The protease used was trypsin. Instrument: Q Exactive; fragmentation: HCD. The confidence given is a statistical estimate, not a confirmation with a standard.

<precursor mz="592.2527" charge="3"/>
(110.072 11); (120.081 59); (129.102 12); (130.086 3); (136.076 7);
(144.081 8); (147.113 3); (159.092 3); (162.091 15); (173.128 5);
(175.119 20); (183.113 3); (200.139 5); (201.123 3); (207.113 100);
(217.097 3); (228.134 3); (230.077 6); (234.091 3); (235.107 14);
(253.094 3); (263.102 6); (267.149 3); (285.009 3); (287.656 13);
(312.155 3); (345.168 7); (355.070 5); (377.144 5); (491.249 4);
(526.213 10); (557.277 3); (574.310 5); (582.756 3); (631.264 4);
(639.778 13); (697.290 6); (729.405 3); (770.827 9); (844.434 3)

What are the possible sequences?
SFFDNISC(+57.02)DDNRER - 99%

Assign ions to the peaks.
120.081: Imm-F, 173.128: int(IS-CO), 175.119: y1, 183.113: int(IS-H2O), 200.139: int(NI-CO), 201.123: int(IS), 207.113: a2, 217.097: b2-H2O, 228.134: int(NI), 230.077: int(DN), 235.107: b2, 263.102: int(FD), 287.656: y4^2, 345.168: y5^2, 377.144: int(FDN), 526.213: y8^2, 557.277: y4-NH3, 574.310: y4, 582.756: y9^2, 631.264: y10-NH3^2, 639.778: y10^2, 697.290: y11^2, 770.827: y12^2

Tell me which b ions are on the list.
b2.

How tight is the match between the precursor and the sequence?
A theoretical m/z of 592.2532 puts the error at -0.8 ppm.